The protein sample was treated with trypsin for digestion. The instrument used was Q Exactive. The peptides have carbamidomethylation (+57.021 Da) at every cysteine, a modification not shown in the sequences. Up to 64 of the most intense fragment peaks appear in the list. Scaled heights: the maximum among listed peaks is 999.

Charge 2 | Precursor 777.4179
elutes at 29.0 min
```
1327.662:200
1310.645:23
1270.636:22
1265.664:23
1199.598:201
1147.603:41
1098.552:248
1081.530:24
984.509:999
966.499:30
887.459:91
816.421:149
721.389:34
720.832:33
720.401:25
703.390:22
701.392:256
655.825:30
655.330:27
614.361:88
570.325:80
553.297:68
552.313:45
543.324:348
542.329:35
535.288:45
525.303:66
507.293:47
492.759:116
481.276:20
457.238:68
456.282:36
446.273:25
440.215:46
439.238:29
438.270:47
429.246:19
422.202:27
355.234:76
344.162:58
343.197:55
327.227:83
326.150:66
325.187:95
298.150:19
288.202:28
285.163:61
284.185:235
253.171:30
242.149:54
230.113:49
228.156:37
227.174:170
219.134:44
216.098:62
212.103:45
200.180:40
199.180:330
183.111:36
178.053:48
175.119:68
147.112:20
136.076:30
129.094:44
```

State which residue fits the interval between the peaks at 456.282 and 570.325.
The two peaks differ by 114.043; this matches asparagine (N), residue mass 114.043.

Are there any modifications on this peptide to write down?
No, none to report.

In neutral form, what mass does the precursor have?
The expression (m/z − 1.00728) × 2 evaluates to 1552.821 Da.

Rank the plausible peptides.
IIGATNPADSAPGTIR
Certainty: 99%

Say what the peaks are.
ion	m/z
y1	175.12
a2	199.18
internal-NP	212.10
internal-TN	216.10
b2	227.17
internal-GAT	230.11
internal-IGA	242.15
y2	288.20
internal-IGAT	343.20
b4	355.23
y4-NH3	429.25
b5-H2O	438.27
y4	446.27
b5	456.28
y10++	492.76
a6	542.33
y5	543.32
b6-H2O	552.31
b6-NH3	553.30
b6	570.33
y6	614.36
y14-H2O++	655.33
y14-NH3++	655.83
y7	701.39
b8-H2O	720.40
b8-NH3	721.39
y8	816.42
y9	887.46
y10-H2O	966.50
y10	984.51
y11-NH3	1081.53
y11	1098.55
y12	1199.60
y13	1270.64
y14	1327.66